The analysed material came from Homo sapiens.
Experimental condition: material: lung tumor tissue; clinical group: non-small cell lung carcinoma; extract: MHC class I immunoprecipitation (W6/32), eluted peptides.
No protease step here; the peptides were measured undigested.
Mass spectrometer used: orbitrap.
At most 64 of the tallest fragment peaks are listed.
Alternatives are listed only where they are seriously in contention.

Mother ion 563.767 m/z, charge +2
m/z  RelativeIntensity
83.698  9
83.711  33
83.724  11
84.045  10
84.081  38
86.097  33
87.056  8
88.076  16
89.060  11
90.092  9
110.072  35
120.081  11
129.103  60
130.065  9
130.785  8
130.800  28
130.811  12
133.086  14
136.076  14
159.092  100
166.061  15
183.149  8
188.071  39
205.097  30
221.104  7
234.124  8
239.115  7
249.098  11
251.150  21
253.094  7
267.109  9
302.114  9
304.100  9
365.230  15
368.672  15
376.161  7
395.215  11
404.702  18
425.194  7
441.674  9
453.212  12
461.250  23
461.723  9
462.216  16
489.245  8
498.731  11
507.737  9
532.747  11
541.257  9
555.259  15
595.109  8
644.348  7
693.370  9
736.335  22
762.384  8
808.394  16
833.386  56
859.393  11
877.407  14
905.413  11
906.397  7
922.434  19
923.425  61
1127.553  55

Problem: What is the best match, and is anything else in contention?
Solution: KVHDVNDNW, near certain, 99%

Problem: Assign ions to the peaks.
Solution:
205.097: y1
365.230: b3
693.370: b6
808.394: b7
404.702: b7^2
922.434: b8
461.723: b8^2
302.114: y2-17
441.674: y7-17^2
905.413: b8-17
453.212: b8-17^2
555.259: prec-17^2
84.081: imm K-17
87.056: imm N
110.072: imm H
159.092: imm W

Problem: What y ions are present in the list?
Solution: y1.

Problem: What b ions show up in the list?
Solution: b3, b6, b7 and b8.

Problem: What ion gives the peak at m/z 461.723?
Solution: m/z 461.723 is labelled b8^2, which refers to the first 8 residues (KVHDVNDN), charge 2+.